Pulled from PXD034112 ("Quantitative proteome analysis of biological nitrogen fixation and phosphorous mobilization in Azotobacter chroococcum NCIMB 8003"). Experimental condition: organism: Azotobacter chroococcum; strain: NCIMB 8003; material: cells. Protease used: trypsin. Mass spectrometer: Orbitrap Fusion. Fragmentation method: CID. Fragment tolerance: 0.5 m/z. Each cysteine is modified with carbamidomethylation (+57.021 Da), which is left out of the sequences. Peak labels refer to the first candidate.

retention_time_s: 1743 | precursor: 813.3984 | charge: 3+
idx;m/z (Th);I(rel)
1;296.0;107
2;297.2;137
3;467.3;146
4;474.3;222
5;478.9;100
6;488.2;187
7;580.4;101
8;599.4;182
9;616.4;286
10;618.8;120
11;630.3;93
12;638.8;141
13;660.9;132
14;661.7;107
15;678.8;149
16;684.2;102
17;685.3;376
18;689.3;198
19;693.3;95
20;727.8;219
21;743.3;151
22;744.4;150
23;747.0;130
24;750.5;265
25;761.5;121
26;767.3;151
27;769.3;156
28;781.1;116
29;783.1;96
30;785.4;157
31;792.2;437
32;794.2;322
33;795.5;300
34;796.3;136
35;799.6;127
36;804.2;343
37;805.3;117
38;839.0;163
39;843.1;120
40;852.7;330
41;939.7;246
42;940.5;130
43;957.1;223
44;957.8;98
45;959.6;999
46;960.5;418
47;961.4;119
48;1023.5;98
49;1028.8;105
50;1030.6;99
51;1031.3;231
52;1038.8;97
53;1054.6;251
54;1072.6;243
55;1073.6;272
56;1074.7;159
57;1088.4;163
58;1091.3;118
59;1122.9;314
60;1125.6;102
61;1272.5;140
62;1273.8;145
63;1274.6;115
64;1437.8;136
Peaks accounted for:
| m/z | ion |
|---|---|
| 474.3 | y6 |
| 852.7 | y10 |
| 939.7 | y11 |
| 1054.6 | y12 |
| 1125.6 | y13 |
| 689.3 | y15++ |
| 839.0 | y19++ |
| 957.1 | y21++ |
| 1030.6 | y22++ |
| 1122.9 | y24++ |
| 750.5 | b15++ |
| 794.2 | b16++ |
Sequence: GHALM(ox)VHAGGDNHADSPAPLGGGGAR
Estimated confidence: 90%
PTMs: oxidation on M5; Calculated monoisotopic mass: 2437.1305 Da; Backbone bonds with an ion: 10 of 25; Order not fixed by the main ion series: G1-H2, A3-L4, V6-H7, A8-D11, N12-H13, P17-L20, G21-R26